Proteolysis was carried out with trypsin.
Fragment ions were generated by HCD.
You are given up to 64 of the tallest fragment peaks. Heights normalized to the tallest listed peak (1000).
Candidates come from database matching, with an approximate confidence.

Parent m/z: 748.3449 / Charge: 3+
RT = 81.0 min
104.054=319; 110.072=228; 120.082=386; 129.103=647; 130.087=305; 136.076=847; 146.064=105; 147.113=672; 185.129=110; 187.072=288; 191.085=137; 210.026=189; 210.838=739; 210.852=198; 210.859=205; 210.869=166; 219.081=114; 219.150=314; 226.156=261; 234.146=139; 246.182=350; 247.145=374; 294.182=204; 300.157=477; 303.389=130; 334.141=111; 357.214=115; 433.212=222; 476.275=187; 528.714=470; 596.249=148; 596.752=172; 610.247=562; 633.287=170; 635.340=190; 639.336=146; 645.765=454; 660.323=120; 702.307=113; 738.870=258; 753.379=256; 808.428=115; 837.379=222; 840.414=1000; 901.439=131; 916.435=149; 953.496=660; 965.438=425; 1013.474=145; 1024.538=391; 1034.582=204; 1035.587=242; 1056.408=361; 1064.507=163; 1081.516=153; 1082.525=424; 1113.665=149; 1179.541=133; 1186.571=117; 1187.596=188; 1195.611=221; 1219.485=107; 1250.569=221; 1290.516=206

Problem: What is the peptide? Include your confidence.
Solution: MSGHGREN(deam)GEYALSNYTEVK
Match confidence: 0.85
Competing matches: -

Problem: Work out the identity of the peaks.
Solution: y1+ at 147.113, y2+ at 246.182, y4+ at 476.275, y5+ at 639.336, y6+ at 753.379, y7+ at 840.414, y8+ at 953.496, y9+ at 1024.538, y10+ at 1187.596, b2+ at 219.081, b10++ at 528.714, b11+ at 1219.485, b11++ at 610.247, b12+ at 1290.516, b12++ at 645.765, b13++ at 702.307, y1-H2O+ at 129.103, y1-NH3+ at 130.087, y3-H2O+ at 357.214, a2+ at 191.085, int(AL) at 185.129, int(GE) at 187.072, Imm-M at 104.054, Imm-H at 110.072, Imm-Y at 136.076

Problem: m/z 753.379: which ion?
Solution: The peak at m/z 753.379 is assigned to y6+, which represents the last 6 residues (NYTEVK), charge 1+.